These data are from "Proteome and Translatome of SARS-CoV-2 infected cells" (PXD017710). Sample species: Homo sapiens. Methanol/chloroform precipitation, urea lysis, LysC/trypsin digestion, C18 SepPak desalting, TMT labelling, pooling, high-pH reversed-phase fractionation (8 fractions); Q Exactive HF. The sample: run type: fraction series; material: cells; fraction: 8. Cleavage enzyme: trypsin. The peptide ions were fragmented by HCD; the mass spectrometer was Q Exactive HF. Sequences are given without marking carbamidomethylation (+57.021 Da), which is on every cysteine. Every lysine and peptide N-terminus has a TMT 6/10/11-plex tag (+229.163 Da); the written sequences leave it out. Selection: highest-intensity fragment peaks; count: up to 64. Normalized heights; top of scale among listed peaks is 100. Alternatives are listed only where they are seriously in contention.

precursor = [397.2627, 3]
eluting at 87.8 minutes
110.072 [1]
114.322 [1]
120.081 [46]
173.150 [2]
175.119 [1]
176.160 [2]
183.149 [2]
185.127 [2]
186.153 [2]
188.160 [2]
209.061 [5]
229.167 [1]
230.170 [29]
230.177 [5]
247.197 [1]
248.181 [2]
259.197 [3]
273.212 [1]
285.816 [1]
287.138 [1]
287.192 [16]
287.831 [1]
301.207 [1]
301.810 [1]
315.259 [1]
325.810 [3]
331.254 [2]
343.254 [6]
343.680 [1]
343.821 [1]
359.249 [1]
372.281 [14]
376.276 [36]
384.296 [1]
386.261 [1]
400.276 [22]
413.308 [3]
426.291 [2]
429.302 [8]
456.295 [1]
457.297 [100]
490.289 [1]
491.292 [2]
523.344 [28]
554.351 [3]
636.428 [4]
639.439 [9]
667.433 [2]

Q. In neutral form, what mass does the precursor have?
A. With 1.00728 as the proton mass, (m/z − 1.00728) × 3 = 1188.766 Da.

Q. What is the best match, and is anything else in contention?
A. {"GLGPLFK": "99%"}

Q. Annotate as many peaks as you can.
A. 120.081 immonium F | 230.170 tag ion | 259.197 a1 | 287.192 b1 | 359.249 y1-NH3 | 372.281 a2 | 376.276 y1 | 400.276 b2 | 429.302 a3 | 457.297 b3 | 523.344 y2 | 554.351 b4 | 636.428 y3 | 639.439 a5 | 667.433 b5

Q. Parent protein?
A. Coatomer subunit gamma-1 (COPG1, Q9Y678), residues 625 to 631.

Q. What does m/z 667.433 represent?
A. The ion observed at m/z 667.433 is b5. It represents the first 5 residues (GLGPL), charge 1+.

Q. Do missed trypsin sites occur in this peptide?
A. No, none.

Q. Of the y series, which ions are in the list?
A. y1, y2 and y3.